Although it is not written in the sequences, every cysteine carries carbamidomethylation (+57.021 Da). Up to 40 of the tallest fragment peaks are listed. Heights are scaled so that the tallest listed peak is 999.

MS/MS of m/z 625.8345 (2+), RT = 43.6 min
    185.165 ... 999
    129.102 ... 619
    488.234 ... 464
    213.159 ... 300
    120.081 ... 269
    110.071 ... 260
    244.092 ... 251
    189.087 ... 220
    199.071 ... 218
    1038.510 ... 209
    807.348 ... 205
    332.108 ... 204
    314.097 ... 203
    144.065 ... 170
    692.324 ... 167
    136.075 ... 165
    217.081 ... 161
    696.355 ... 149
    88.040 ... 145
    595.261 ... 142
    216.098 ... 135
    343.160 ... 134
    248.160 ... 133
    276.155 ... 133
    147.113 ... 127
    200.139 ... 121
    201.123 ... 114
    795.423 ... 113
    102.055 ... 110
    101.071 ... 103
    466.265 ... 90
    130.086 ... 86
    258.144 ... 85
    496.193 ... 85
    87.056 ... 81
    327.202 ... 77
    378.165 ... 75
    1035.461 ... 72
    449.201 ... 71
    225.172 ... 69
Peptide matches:
1. LVNEVTEFAKT: 99%
Modified residues: none | Elemental formula: C56H91N13O19 | Intensity explained: 37% | Bond coverage: 6 of 10 | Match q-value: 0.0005 | From protein: Albumin (ALB, P02768) | Neutral mass: 1249.654 Da | Cleavage: one end was not made by the enzyme
Peak annotations: imm N = 87.056, y1-H2O = 102.055, imm F = 120.081, a2 = 185.165, b2 = 213.159, y2 = 248.160, b3 = 327.202, int VNE = 343.160, int TEF = 378.165, int TEFA = 449.201, y4 = 466.265, y6 = 696.355, y7 = 795.423, y9 = 1038.510

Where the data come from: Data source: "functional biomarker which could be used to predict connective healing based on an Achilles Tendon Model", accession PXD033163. Material from Homo sapiens was analysed. enzyme=trypsin. Precursor fragmentation: HCD.